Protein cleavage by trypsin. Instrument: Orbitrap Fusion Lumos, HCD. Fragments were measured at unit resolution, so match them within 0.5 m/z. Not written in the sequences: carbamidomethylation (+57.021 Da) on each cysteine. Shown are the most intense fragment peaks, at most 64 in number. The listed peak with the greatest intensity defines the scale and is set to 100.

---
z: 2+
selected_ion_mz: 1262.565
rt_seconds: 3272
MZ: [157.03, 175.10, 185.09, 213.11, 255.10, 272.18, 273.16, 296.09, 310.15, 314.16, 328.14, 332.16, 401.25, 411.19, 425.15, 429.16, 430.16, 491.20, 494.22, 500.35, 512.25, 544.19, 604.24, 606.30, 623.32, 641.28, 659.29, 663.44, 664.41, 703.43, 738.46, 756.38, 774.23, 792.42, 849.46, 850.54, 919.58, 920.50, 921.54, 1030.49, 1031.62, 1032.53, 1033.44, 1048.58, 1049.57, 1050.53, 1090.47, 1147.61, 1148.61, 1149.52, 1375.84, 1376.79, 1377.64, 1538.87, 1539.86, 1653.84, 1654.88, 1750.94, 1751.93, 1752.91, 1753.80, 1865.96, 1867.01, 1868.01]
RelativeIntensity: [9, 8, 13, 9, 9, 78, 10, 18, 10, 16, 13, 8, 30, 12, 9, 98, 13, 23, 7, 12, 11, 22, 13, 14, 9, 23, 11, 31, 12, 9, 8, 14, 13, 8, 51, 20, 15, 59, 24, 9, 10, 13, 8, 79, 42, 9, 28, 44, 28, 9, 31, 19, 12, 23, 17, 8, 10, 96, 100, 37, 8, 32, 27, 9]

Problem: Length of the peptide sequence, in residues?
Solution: The peptide is 22 residues long.

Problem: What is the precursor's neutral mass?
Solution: 2523.115 Da = 2 × (m/z − 1.00728).

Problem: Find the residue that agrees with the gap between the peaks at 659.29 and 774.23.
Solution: The gap amounts to 114.94; the matching residue is aspartate (D) at residue mass 115.03.

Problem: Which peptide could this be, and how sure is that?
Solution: ETDPSEDPDYDLVQAGEYVEPR
Estimated confidence: almost certain, 99%

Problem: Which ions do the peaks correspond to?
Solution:
* 175.10 = y1
* 213.11 = b2-18
* 272.18 = y2
* 328.14 = b3-18
* 401.25 = y3
* 425.15 = b4-18
* 500.35 = y4
* 512.25 = b5-18
* 641.28 = b6-18
* 659.29 = b6
* 663.44 = y5
* 664.41 = y5 iso1
* 756.38 = b7-18
* 774.23 = b7
* 792.42 = y6
* 849.46 = y7
* 850.54 = y7 iso1
* 920.50 = y8
* 921.54 = y8 iso1
* 1030.49 = y9-18
* 1031.62 = y9-17
* 1032.53 = y18-18^2+
* 1048.58 = y9
* 1049.57 = y9 iso1
* 1147.61 = y10
* 1148.61 = y10 iso1
* 1149.52 = b10
* 1375.84 = y12
* 1376.79 = y12 iso1
* 1377.64 = b12
* 1538.87 = y13
* 1539.86 = y13 iso1
* 1653.84 = y14
* 1654.88 = y14 iso1
* 1750.94 = y15
* 1751.93 = y15 iso1
* 1865.96 = y16
* 1867.01 = y16 iso1

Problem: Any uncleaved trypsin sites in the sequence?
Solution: Zero.